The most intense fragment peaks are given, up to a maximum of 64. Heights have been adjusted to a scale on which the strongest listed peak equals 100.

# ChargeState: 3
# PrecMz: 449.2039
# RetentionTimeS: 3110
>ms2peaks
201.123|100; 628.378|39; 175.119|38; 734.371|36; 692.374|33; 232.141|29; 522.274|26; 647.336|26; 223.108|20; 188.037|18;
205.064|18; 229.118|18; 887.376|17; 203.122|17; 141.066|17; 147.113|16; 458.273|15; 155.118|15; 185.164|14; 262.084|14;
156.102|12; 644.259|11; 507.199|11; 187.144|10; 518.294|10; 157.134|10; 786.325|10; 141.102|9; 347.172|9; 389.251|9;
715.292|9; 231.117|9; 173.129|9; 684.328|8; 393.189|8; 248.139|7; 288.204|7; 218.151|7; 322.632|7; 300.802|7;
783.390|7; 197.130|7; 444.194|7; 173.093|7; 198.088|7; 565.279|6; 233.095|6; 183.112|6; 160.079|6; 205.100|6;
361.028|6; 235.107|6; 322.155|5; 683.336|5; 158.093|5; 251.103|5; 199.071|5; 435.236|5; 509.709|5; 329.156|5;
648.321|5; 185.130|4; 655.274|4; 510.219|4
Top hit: DIVMTAAHC[Carbamidomethyl]N[Deamidated]GR
Match confidence: 99%
Molecular formula: C53H88N18O19S2
Share of listed intensity explained: 34%
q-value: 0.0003
Measured neutral mass: 1344.590 Da
Stretches of unproven order: D1-I2
Interpreted peaks:
mz,ion
175.119,y1
232.141,y2
347.172,y3
507.199,y4
644.259,y5
322.632,y5 2+
715.292,y6
786.325,y7
887.376,y8
444.194,y8 2+
509.709,y9 2+
229.118,b2
158.093,y1-NH3
329.156,y3-H2O
684.328,b7-H2O
201.123,a2

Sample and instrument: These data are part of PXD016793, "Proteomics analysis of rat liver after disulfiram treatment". The sample was obtained from Rattus norvegicus. Conditions of this sample: strain: Sprague-Dawley; material: liver; treatment: none (standard diet alone); dose: 0 mg/kg body weight; medium: standard diet; time: 12 weeks. Peptides were generated by digestion with trypsin. The instrument was Q Exactive, and the fragmentation method was HCD.